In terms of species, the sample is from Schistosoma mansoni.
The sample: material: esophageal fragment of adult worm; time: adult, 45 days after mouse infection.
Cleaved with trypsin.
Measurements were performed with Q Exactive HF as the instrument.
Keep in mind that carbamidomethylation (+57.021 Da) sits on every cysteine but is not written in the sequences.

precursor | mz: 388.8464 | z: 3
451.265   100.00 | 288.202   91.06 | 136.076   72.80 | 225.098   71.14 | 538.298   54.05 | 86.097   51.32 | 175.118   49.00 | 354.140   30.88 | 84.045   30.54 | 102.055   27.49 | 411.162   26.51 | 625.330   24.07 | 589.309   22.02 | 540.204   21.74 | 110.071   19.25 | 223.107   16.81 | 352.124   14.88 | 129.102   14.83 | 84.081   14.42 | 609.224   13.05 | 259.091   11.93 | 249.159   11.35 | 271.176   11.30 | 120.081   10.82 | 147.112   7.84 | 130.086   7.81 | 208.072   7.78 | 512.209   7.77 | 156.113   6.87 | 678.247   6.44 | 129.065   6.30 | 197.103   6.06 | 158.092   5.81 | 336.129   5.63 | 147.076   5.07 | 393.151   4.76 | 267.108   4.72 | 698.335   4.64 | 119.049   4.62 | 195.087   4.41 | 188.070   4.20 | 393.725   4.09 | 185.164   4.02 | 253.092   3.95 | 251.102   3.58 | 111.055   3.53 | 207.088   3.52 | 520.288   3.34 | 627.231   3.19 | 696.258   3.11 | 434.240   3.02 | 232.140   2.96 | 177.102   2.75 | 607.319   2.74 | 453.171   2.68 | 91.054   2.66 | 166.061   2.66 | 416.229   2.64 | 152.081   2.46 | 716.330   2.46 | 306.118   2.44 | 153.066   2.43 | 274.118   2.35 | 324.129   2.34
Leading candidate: SHEGESSYIR - very strong, 99%
Error: -2.9 ppm; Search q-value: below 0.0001; Taxon: Schistosoma mansoni; Observed mass: 1163.517 Da; Stretches of unproven order: S1-H2
Matched peaks: imm. E-H2O (84.045), imm. L/I (86.097), imm. E (102.055), imm. H (110.071), imm. Y (136.076), y1-NH3 (158.092), y1 (175.118), a2 (197.103), b2-H2O (207.088), internal SY-CO (223.107), b2 (225.098), internal SY (251.102), internal HE (267.108), y2-NH3 (271.176), y2 (288.202), internal HEG-H2O (306.118), internal HEG (324.129), b3-H2O (336.129), b3 (354.140), b4-H2O (393.151), b4 (411.162), y3-NH3 (434.240), y3 (451.265), internal HEGE (453.171), a5 (512.209), y4-H2O (520.288), y4 (538.298), b5 (540.204), y5-H2O (607.319), b6-H2O (609.224), y5 (625.330), b6 (627.231), b7-H2O (696.258)